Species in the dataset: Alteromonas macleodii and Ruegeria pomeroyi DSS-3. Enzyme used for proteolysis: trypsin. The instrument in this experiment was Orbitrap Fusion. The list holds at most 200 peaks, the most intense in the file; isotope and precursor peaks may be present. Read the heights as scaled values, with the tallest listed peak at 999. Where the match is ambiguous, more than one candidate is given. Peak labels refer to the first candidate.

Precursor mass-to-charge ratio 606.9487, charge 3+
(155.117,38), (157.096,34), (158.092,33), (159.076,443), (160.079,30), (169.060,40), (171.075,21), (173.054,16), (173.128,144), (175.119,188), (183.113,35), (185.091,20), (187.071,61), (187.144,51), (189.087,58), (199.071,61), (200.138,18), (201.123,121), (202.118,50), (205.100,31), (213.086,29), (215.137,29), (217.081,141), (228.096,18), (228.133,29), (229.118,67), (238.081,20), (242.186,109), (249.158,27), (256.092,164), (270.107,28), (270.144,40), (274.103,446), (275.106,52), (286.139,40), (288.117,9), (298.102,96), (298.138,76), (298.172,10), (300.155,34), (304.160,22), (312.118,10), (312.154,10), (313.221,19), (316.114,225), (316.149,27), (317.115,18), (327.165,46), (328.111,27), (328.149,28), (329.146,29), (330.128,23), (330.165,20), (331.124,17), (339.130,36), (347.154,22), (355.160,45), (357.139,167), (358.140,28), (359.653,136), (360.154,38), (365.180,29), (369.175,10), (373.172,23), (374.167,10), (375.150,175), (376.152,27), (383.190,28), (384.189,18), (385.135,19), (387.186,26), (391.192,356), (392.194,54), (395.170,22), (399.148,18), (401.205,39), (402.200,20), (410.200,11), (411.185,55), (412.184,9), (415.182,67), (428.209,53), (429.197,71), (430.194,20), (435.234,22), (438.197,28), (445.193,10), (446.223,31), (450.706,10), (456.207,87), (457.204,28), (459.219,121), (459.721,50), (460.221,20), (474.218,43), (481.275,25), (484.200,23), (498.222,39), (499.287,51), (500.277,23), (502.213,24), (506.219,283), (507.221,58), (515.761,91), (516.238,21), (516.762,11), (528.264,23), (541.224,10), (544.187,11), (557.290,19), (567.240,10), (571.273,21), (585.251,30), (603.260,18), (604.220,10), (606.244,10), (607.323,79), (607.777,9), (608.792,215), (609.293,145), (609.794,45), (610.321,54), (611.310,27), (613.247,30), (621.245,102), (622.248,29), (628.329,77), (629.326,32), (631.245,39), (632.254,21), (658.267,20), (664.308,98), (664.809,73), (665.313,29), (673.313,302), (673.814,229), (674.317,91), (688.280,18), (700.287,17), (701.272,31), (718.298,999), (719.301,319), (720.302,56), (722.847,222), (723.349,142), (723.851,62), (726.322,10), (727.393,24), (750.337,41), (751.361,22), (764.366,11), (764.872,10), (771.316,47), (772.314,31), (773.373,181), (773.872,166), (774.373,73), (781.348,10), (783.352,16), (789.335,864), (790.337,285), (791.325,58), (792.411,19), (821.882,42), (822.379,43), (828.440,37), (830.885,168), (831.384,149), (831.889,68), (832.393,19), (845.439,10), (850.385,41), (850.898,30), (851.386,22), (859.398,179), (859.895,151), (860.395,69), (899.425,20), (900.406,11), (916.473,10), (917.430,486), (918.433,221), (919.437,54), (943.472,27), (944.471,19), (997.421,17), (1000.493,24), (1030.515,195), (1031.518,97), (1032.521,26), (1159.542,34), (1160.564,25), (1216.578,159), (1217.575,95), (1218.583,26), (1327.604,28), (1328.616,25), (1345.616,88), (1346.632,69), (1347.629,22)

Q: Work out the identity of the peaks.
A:
158.092 → y(1)-NH3+
159.076 → b(2)+
160.079 → b(2)+ isotope
169.060 → EG-H2O internal
173.054 → GD internal
173.128 → TV-CO internal
175.119 → y(1)+
183.113 → TV-H2O internal
185.091 → PD-CO internal
187.071 → EG internal
189.087 → DT-CO internal
199.071 → DT-H2O internal
200.138 → KA internal
201.123 → TV internal
213.086 → PD internal
217.081 → DT internal
229.118 → VE internal
242.186 → IK internal
256.092 → b(3)-H2O+
274.103 → b(3)+
275.106 → b(3)+ isotope
286.139 → VEG internal
298.102 → EGE-H2O internal
298.138 → DTV-H2O internal
300.155 → GEI internal
304.160 → y(2)+
312.154 → TVE-H2O internal
313.221 → IKA internal
316.114 → EGE internal
316.149 → DTV internal
317.115 → EGE internal isotope
328.111 → PDD internal
330.165 → TVE internal
347.154 → a(4)+
357.139 → b(4)-H2O+
358.140 → b(4)-H2O+ isotope
359.653 → y(6)++
360.154 → y(6)++ isotope
373.172 → GDTV internal
374.167 → y(3)-NH3+
375.150 → b(4)+
376.152 → b(4)+ isotope
387.186 → TVEG internal
391.192 → y(3)+
392.194 → y(3)+ isotope
395.170 → y(7)++
399.148 → APDD internal
415.182 → VEGE internal
429.197 → EGEI internal
445.193 → DTVE internal
446.223 → a(5)+
450.706 → y(8)-NH3++
456.207 → b(5)-H2O+
459.219 → y(8)++
459.721 → y(8)++ isotope
460.221 → y(8)++ 2nd isotope
474.218 → b(5)+
506.219 → y(4)+
507.221 → y(4)+ isotope
544.187 → PDDSE internal
571.273 → y(10)-H2O++
585.251 → b(6)-H2O+
603.260 → b(6)+
604.220 → y(5)-NH3+
608.792 → y(11)++
609.293 → y(11)++ isotope
609.794 → y(11)++ 2nd isotope
621.245 → y(5)+
622.248 → y(5)+ isotope
664.308 → y(12)-H2O++
664.809 → y(12)-H2O++ isotope
665.313 → y(12)-H2O++ 2nd isotope
673.313 → y(12)++
673.814 → y(12)++ isotope
674.317 → y(12)++ 2nd isotope
700.287 → y(6)-H2O+
701.272 → y(6)-NH3+
718.298 → y(6)+
719.301 → y(6)+ isotope
720.302 → y(6)+ 2nd isotope
722.847 → y(13)++
723.349 → y(13)++ isotope
723.851 → y(13)++ 2nd isotope
764.366 → y(14)-H2O++
764.872 → y(14)-H2O++ isotope
771.316 → b(8)-H2O+
772.314 → b(8)-H2O+ isotope
773.373 → y(14)++
773.872 → y(14)++ isotope
774.373 → y(14)++ 2nd isotope
821.882 → y(15)-H2O++
822.379 → y(15)-H2O++ isotope
830.885 → y(15)++
831.384 → y(15)++ isotope
831.889 → y(15)++ 2nd isotope
832.393 → y(15)++ 3rd isotope
850.385 → y(16)-H2O++
859.398 → y(16)++
859.895 → y(16)++ isotope
860.395 → y(16)++ 2nd isotope
899.425 → y(8)-H2O+
900.406 → y(8)-NH3+
917.430 → y(8)+
918.433 → y(8)+ isotope
919.437 → y(8)+ 2nd isotope
1216.578 → y(11)+
1217.575 → y(11)+ isotope
1218.583 → y(11)+ 2nd isotope
1327.604 → y(12)-H2O+
1328.616 → y(12)-H2O+ isotope
1345.616 → y(12)+

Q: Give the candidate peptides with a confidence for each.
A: TGDTVEGEIKAPDDSER
Estimated confidence: confident, 99%

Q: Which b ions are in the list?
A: b2, b3, b4, b5 and b6.

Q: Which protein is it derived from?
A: Transcription termination factor Rho (rho, Q5LLM8, Ruegeria pomeroyi), residues 98 to 114.